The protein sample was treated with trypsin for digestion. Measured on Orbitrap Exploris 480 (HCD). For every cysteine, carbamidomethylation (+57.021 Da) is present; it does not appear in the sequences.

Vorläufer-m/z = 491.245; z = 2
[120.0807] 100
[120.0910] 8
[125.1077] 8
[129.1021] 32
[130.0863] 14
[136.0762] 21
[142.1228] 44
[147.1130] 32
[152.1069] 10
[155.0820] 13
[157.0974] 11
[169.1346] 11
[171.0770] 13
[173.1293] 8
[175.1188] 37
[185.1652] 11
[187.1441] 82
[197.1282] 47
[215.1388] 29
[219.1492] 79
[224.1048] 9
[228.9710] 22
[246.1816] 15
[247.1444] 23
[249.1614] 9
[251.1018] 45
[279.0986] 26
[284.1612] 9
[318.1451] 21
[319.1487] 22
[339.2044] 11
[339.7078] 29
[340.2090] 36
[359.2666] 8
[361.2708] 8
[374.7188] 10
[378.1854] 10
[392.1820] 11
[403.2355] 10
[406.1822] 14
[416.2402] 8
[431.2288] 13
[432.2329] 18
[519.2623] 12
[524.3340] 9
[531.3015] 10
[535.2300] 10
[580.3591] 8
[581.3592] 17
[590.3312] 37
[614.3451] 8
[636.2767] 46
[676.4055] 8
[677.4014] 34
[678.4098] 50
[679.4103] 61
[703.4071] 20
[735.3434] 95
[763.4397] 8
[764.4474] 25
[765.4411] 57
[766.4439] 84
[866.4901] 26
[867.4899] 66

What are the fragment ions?
175.1188  y1
535.2300  y4
636.2767  y5
735.3434  y6
247.1444  b2
219.1492  a2
120.0807  Imm-F

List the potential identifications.
FVVTNMDR
Conf.: 98%